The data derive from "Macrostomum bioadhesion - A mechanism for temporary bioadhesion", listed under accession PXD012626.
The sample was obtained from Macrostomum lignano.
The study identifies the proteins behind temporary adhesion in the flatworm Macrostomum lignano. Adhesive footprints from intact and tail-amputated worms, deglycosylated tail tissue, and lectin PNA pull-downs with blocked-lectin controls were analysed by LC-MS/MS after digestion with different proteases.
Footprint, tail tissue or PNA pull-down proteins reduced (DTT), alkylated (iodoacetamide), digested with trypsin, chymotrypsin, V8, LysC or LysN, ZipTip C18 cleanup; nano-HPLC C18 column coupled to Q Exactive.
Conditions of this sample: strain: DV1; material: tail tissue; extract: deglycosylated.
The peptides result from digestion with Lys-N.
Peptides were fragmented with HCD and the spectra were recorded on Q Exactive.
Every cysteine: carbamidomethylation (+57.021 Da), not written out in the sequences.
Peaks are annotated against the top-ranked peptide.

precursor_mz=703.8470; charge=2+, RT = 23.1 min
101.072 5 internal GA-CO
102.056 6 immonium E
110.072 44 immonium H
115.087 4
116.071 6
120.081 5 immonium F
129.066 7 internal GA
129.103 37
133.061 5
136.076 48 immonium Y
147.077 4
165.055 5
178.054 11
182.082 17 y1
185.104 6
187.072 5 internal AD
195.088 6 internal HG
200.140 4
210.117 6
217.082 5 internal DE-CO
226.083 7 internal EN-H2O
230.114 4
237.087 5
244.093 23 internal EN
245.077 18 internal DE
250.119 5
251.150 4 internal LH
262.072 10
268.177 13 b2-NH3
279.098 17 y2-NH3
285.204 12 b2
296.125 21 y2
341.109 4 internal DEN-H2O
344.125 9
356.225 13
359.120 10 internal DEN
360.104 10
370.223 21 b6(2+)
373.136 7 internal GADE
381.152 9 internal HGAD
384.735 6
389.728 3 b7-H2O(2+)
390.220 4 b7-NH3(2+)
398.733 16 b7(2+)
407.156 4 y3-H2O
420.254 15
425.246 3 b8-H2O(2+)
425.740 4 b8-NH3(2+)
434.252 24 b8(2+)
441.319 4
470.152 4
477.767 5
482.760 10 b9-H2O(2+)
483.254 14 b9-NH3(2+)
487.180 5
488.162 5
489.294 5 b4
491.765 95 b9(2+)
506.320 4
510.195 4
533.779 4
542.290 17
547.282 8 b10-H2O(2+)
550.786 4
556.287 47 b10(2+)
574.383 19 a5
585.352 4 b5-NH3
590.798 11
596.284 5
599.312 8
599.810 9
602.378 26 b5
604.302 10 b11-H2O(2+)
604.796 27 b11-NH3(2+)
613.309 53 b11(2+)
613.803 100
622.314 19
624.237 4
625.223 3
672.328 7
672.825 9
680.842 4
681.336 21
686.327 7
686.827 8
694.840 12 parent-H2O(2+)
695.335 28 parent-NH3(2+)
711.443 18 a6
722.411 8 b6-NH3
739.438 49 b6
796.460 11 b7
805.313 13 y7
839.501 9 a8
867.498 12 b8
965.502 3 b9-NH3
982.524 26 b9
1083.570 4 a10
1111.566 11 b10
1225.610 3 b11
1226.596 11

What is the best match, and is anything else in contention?
KRFGLHGADENY, 99%

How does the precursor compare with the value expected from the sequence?
Compared with the calculated m/z (703.8442), the error amounts to +4.0 ppm.

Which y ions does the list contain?
y1, y2 and y7.